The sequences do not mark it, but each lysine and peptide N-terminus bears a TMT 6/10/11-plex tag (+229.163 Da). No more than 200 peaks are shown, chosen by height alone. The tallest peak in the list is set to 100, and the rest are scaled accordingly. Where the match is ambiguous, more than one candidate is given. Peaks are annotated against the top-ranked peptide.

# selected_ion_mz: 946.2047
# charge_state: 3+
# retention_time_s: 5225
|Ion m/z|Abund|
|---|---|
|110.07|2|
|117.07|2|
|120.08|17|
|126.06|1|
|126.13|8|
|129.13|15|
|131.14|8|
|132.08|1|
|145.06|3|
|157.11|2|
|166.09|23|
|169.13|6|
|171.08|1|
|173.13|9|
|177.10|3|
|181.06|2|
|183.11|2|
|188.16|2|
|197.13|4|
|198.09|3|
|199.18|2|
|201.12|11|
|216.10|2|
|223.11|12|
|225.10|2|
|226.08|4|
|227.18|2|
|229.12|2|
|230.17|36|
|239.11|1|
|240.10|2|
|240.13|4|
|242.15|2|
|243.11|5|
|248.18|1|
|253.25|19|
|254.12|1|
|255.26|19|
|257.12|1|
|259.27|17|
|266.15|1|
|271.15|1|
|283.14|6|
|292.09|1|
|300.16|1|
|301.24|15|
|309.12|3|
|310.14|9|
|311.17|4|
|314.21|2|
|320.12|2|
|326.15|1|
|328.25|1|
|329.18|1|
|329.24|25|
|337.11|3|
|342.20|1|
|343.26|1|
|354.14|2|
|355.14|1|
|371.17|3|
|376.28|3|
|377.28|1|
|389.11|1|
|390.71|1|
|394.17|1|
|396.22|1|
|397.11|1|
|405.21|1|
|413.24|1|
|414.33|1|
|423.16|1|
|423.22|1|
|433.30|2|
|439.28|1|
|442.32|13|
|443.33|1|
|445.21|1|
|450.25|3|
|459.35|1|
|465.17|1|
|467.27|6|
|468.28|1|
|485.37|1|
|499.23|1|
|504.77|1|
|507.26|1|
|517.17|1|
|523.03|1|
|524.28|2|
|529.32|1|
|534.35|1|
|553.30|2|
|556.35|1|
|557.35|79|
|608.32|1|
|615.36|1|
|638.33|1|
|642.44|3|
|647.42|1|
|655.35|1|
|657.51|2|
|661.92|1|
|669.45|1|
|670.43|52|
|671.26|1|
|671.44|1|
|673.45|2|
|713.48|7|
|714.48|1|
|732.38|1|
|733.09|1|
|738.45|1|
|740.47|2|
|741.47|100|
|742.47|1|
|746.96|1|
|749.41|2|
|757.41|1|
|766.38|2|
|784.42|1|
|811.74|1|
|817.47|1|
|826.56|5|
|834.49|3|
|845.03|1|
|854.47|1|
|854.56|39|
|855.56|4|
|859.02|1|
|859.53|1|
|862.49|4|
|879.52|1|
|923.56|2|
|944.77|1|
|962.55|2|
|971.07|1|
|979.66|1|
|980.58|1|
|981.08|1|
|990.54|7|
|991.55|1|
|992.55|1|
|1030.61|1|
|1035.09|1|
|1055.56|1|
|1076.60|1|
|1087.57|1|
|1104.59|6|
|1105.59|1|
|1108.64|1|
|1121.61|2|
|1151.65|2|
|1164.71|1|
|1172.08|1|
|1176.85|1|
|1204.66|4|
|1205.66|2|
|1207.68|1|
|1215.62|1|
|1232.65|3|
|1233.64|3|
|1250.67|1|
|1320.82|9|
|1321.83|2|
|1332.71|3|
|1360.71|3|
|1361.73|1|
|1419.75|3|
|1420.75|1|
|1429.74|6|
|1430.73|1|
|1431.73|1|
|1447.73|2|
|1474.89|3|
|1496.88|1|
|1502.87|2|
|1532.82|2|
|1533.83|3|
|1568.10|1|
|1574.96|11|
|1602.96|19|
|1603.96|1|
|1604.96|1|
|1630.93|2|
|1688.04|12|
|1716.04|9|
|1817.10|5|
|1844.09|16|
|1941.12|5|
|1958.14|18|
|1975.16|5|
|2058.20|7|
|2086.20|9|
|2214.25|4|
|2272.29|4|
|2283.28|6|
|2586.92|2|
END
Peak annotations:
- 741.47: b5
- 557.35: b3
- 670.43: b4
- 854.56: b6
- 230.17: whole tag
- 329.24: b1
- 166.09: y1
- 1602.96: b13
- 1958.14: b16
- 120.08: imm. F
- 1844.09: b15
- 129.13: reporter
- 301.24: a1
- 442.32: b2
- 1688.04: a14
- 223.11: y2
- 1574.96: a13
- 201.12: internal-SI
- 1716.04: b14
- 2086.20: b17
- 1320.82: b10
- 173.13: internal-SI-CO
- 310.14: y3
- 126.13: reporter
- 131.14: reporter
- 713.48: a5
- 2058.20: a17
- 2283.28: b19-H2O
- 467.27: internal-PVNR
- 169.13: internal-PV-CO
- 283.14: internal-PGQ
- 243.11: internal-QN
- 826.56: a6
- 1941.12: b16-NH3
- 197.13: internal-PV
- 2214.25: b18
- 311.17: internal-PVN
- 855.56: b6 M+1
- 145.06: internal-SG
- 198.09: internal-QS-H2O
- 1474.89: b12
- 371.17: internal-QNQ
- 642.44: a4
- 1321.83: b10 M+1
- 117.07: internal-SG-CO
- 242.15: internal-QI
- 314.21: internal-SIL
- 227.18: internal-IL
- 216.10: internal-QS
- 183.11: internal-SI-H2O
- 524.28: internal-PGQIQ
- 199.18: internal-IL-CO
- 742.47: b5 M+1
- 638.33: internal-PGQIQN
- 1164.71: b9
- 271.15: internal-NR
- 1207.68: b20++
- 257.12: internal-QQ
- 329.18: internal-QSI
- 396.22: internal-PGQI
- 1035.09: b17-NH3++
- 405.21: y4-H2O
- 423.22: y4
- 1603.96: b13 M+1
- 300.16: internal-DLA
- 499.23: internal-QNQQ
- 1604.96: b13 M+2
- 342.20: internal-LDL
- 414.33: a2
- 714.48: a5 M+1
- 413.24: internal-LDLA
- 671.44: b4 M+1
- 443.33: b2 M+1
- 971.07: b16-NH3++
- 468.28: internal-PVNR M+1
Best match: VLDLAIPVNRPGQIQNQQSILSGF (prob. 0.99)
PTMs: only the fixed ones; Theoretical neutral mass: 2835.5810 Da; Precursor error: +4.0 ppm; Share of listed intensity explained: 73%; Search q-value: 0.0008

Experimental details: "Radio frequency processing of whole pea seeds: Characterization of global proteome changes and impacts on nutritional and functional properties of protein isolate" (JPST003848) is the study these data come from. Sample from Lathyrus oleraceus subsp. oleraceus. Sample details: material: seed protein isolate. The digesting enzyme was trypsin. Spectra were acquired on Q Exactive.